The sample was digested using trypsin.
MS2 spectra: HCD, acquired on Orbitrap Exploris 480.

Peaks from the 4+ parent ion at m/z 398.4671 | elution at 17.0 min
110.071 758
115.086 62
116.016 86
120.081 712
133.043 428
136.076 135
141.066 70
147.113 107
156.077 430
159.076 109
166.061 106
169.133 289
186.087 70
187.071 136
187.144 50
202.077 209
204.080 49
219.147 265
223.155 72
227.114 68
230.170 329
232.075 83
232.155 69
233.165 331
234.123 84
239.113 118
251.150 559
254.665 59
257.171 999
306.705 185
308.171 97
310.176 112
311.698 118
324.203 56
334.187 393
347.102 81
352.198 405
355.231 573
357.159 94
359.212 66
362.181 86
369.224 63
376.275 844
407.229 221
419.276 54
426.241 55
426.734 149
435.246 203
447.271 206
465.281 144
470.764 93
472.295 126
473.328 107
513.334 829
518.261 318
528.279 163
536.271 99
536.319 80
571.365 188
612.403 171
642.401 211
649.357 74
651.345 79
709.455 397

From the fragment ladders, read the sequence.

With a charge of 4+, the precursor at m/z 398.4671 amounts to 1589.839 Da as a neutral molecule.

y ions, from the C-terminus, starting at water plus a proton (19.018):
y1 376.275: +357.257 = K(+229.16)
y2 513.334: +137.059 = H
y3 612.403: +99.069 = V
y4 709.455: +97.052 = P
Final y -> MH+: 881.39 = an unread stretch

b ladder, starting at 1.007 for a proton, read from the N-terminus:
b2 251.150: +250.143 = tentatively H + L/I, order unknown
b3 352.198: +101.048 = T
b4 465.281: +113.083 = L/I
b5 536.319: +71.038 = A
b6 651.345: +115.026 = D

From b 651.345, y 709.455 and the neutral mass: 231.05 = tentatively A + C(+57.02), order unknown

Partial sequence: {250.143}TLAD{231.05}PVHK(tmt). L stands for leucine or isoleucine, which have the same mass.

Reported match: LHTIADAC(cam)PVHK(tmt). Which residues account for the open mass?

250.143: LH, 250.143 by calculation
231.05: AC(cam), 231.068 by calculation
Calculated mass 1589.855 Da; observed 1589.839 Da.

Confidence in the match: very likely, 90%
Explained peaks: 257.17 y2++ | 376.28 y1 | 513.33 y2 | 110.07 imm. H | 355.23 y4++ | 251.15 b2 | 133.04 imm. C(cam) | 352.20 b3 | 709.46 y4 | 334.19 b3-H2O | 230.17 whole tag | 447.27 b4-H2O | 435.25 y5++ | 306.71 y3++ | 612.40 y3 | 528.28 y7++ | 426.73 y5-NH3++ | 465.28 b4 | 187.07 internal-AD | 239.11 internal-HT | 159.08 internal-AD-CO | 357.16 internal-C(cam)PV | 470.76 y6++ | 232.08 internal-AC(cam) | 347.10 internal-DAC(cam) | 536.32 b5 | 651.35 b6 | 223.16 a2 | 324.20 a3 | 204.08 internal-AC(cam)-CO